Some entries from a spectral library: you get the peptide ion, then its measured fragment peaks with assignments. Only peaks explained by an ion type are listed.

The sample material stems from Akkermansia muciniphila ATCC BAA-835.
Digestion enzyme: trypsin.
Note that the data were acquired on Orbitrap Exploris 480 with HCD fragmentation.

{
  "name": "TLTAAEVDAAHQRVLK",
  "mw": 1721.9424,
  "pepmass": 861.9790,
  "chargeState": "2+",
  "peakList": [[129.102, 624, "y1-H2O"], [143.081, 190, "internal AA"], [187.144, 583, "a2"], [215.139, 457, "b2"], [226.119, 137, "internal TAA-H2O"], [244.129, 230, "internal TAA"], [298.176, 217, "b3-H2O"], [316.186, 222, "b3"], [369.213, 273, "b4-H2O"], [387.225, 137, "b4"], [440.250, 205, "b5-H2O"], [458.260, 194, "b5"], [515.367, 143, "y4"], [568.831, 139, "y10(2+)"], [569.291, 226, "b6-H2O"], [587.305, 200, "b6"], [643.425, 283, "y5"], [668.871, 274, "y12(2+)"], [682.849, 261, "b13(2+)"], [704.392, 331, "y13(2+)"], [732.385, 459, "b14(2+)"], [754.913, 1000, "y14(2+)"], [780.485, 399, "y6"], [788.926, 409, "b15(2+)"], [801.403, 153, "b8"], [851.524, 310, "y7"], [852.976, 532, "precursor-H2O(2+)"], [922.559, 865, "y8"], [1037.585, 851, "y9"], [1136.651, 611, "y10"], [1265.697, 690, "y11"], [1336.734, 543, "y12"], [1407.772, 324, "y13"], [1508.813, 290, "y14"]]
}
Estimated confidence: very high, 99%